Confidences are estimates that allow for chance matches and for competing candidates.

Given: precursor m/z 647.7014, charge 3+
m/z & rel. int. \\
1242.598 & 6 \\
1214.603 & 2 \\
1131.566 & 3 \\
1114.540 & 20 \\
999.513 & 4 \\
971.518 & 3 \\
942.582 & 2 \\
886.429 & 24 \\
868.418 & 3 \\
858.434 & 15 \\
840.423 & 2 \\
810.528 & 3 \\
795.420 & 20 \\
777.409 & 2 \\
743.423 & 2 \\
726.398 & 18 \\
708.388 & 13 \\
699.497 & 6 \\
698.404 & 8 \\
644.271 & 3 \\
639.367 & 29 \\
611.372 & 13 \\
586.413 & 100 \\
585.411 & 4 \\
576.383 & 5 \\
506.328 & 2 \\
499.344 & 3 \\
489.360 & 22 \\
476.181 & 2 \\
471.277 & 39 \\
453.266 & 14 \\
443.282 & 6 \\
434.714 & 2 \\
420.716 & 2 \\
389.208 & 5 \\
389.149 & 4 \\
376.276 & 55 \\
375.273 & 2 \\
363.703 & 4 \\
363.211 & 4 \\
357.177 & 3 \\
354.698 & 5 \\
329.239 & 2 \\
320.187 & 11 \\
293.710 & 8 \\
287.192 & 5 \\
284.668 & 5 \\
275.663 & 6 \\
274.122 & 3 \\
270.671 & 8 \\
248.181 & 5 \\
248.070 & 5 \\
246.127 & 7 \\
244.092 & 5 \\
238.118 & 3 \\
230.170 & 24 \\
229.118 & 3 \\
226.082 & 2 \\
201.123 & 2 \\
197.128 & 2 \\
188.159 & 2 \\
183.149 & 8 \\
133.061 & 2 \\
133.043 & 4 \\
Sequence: (+229.16)-GPSPASC(+57.02)IDQLPIK(+229.16), 99%
Mods: a TMT 6/10/11-plex tag on the N-terminus, carbamidomethylation on C7 and a TMT 6/10/11-plex tag on K14
Chemical formula: C80[13C]8H147N19[15N]2O25S
Bond coverage: 11 of 13
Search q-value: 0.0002
Observed mass: 1940.082 Da
Order taken from the database: P2-S3, P4-A5
Fragment assignments: 133.043 = immonium C(cam); 201.123 = internal ID-28; 229.118 = internal ID; 230.170 = tag ion; 244.092 = internal DQ; 246.127 = internal C(+57.02)I-28; 248.070 = internal SC(+57.02); 274.122 = internal C(+57.02)I; 287.192 = b1; 293.710 = y3^2+; 357.177 = internal IDQ; 376.276 = y1; 389.149 = internal C(+57.02)ID; 443.282 = a3; 453.266 = b3-18; 471.277 = b3; 476.181 = internal SC(+57.02)ID; 489.360 = y2; 586.413 = y3; 611.372 = a5; 639.367 = b5; 644.271 = internal PASC(+57.02)ID; 698.404 = a6; 699.497 = y4; 708.388 = b6-18; 726.398 = b6; 810.528 = y5-17; 858.434 = a7; 868.418 = b7-18; 886.429 = b7; 942.582 = y6; 971.518 = a8; 999.513 = b8; 1114.540 = b9; 1214.603 = a10; 1242.598 = b10

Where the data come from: The specimen is from Rattus norvegicus. Sample conditions: material: whole brain. Proteolysis: trypsin. Acquisition: HCD on Orbitrap Fusion.